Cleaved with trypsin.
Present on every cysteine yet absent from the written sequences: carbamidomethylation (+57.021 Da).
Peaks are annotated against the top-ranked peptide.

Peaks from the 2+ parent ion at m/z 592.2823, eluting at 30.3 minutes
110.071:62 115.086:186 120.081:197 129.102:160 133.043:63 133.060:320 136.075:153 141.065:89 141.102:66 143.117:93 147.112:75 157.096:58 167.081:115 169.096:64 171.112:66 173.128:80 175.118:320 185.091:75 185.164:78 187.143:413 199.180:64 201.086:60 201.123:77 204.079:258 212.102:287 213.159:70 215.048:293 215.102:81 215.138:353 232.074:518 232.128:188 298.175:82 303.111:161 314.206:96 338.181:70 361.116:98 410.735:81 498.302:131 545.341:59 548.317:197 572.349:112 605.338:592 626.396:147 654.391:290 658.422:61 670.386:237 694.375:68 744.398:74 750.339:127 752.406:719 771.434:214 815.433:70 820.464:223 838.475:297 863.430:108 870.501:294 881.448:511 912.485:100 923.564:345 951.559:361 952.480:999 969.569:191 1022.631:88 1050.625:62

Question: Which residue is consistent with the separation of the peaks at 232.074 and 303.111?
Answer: Gap 71.037: alanine (A), residue mass 71.037.

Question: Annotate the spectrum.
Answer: 175.118 [y1 +R], 338.181 [y2 +Y], 548.317 [y4 +PL], 605.338 [y5 +G], 752.406 [y6 +F], 881.448 [y7 +E], 952.480 [y8 +A], 232.074 [b2 +AC], 303.111 [b3 +A], 863.430 [y7-18], 204.079 [a2], 361.116 [CAE internal], 120.081 [F immonium], 133.043 [C(cam) immonium], 136.075 [Y immonium]

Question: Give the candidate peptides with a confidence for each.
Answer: ACAEFGPLYR (prob. 0.99)

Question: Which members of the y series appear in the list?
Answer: y1, y2, y4, y5, y6, y7 and y8.